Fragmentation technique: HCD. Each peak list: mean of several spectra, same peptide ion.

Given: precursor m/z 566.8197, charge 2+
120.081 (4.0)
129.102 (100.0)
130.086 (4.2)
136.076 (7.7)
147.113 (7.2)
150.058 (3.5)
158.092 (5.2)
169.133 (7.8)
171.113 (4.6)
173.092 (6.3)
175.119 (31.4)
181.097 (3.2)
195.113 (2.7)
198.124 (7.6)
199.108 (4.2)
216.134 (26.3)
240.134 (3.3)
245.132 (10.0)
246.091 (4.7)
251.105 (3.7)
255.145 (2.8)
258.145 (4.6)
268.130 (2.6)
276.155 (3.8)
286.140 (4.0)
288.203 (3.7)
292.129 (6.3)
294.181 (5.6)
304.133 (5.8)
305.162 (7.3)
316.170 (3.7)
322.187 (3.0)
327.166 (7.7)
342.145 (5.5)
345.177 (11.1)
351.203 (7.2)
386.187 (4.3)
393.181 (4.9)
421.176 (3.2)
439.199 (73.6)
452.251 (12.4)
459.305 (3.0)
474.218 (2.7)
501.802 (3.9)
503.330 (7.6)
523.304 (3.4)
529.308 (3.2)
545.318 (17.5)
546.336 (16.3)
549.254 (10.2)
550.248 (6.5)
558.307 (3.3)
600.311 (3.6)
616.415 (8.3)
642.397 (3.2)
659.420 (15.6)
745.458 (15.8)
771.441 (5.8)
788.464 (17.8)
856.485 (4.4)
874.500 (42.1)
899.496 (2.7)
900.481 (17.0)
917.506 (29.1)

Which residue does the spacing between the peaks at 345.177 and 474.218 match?
The residue mass of glutamate (E) is 129.043, which matches the gap of 129.041.

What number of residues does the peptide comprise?
It has 9 residues.

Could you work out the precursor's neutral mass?
The calculation (m/z − 1.00728) × 2 returns 1131.625 Da.

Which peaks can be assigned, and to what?
175.119 y1
917.506 y7
216.134 b2
788.464 y6
900.481 y7-NH3
546.336 y4
659.420 y5
345.177 b3
327.166 b3-H2O
198.124 b2-H2O
771.441 y6-NH3
158.092 y1-NH3
199.108 b2-NH3
288.203 y2
523.304 y8(2+)
558.307 p-NH3(2+)
529.308 y4-NH3
642.397 y5-NH3
459.305 y3
899.496 y7-H2O
474.218 b4

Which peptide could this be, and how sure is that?
SKEELSK[Carbamyl]IR
Confidence: 99%

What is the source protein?
Uncharacterized protein YqjD (yqjD, P64581), residues 32 to 40.

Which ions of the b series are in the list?
b2, b3 and b4.

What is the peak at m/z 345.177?
That's b3 at m/z 345.177, in other words the first 3 residues (SKE), charge 1+.

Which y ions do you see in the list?
y1, y2, y3, y4, y5, y6, y7 and y8.